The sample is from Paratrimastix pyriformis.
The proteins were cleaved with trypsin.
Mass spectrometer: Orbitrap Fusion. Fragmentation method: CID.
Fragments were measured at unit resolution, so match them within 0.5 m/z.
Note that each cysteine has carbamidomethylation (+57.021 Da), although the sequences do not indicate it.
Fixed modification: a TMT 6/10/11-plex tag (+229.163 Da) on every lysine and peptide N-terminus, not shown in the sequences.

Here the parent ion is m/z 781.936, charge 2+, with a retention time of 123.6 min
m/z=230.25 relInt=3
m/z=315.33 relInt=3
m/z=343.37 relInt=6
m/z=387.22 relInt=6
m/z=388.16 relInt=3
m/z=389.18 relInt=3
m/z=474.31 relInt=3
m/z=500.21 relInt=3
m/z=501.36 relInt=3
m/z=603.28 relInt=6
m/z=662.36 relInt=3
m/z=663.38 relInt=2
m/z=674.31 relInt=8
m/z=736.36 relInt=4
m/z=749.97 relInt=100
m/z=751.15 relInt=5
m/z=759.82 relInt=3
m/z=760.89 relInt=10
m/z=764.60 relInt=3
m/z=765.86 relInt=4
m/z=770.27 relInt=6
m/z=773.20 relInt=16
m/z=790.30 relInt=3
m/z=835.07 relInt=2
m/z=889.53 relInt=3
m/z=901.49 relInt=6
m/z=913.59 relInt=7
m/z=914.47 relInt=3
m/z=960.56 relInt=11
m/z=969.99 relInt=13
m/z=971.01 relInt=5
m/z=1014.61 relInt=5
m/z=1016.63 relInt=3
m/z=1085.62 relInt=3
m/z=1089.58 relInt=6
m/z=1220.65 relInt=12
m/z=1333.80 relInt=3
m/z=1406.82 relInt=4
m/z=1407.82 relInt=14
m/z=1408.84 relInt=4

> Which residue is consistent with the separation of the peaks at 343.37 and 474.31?
Peak-to-peak difference 130.94; matches methionine (M), residue mass 131.04.

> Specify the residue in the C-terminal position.
Arginine [R].

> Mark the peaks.
y5 = 662.36, y6 +Q = 790.30, y7 +V = 889.53, y8 +A = 960.56, y9 +E = 1089.58, y10 +M = 1220.65, b1 +L = 343.37, b2 +M = 474.31, b3 +E = 603.28, b4 +A = 674.31, b6 +VQ = 901.49, b7 +L = 1014.61, a1 = 315.33, precursor-H2O++ = 773.20

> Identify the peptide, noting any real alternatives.
LMEAVQLCLTR
Reliability: 99%
Also possible: none in contention